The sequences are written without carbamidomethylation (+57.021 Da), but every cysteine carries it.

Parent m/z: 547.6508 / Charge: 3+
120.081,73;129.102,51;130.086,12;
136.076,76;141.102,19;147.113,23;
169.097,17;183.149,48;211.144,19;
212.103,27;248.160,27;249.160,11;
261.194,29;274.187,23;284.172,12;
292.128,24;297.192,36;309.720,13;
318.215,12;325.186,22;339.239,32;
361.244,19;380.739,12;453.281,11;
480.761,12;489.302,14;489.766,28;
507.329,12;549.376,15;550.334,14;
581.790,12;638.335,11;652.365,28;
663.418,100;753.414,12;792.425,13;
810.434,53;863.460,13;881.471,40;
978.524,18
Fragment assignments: 663.418: b7, 136.076: Y immonium, 810.434: y7, 129.102: y1-H2O, 183.149: int PI-CO, 881.471: y8, 297.192: a4, 339.239: int PIK, 489.766: y9++, 652.365: y5, 248.160: y2, 212.103: b3, 292.128: int YQ, 147.113: y1, 325.186: b4, 211.144: int PI, 361.244: y3, 141.102: int PA-CO, 978.524: y9, 169.097: int PA, 549.376: int PIKPL, 489.302: y4, 550.334: b6, 792.425: y7-H2O, 863.460: y8-H2O, 380.739: b8++, 480.761: y9-H2O++, 130.086: y1-NH3, 753.414: y6, 453.281: b5
Hits:
#1 GGPIKPLPAGTYQITK (99%)
Modifications: none | Elemental formula: C76H125N19O21 | Bond coverage: 13 of 15 | Protein: Probable butyrate kinase (buk, B5Y8N0) | Position in protein: 83-98 | Species: Coprothermobacter proteolyticus | Order not shown by the fragments: G1-P3

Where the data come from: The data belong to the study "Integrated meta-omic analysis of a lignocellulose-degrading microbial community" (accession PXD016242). Sample conditions: organism: SEM1b microbial consortium (Ruminiclostridium thermocellum, Coprothermobacter proteolyticus, Methanothermobacter thermautotrophicus and others); material: cells from culture; medium: spruce cellulose medium; time: 13 h. Protein cleavage by trypsin. The measurements used Q Exactive as the mass spectrometer and HCD for fragmentation.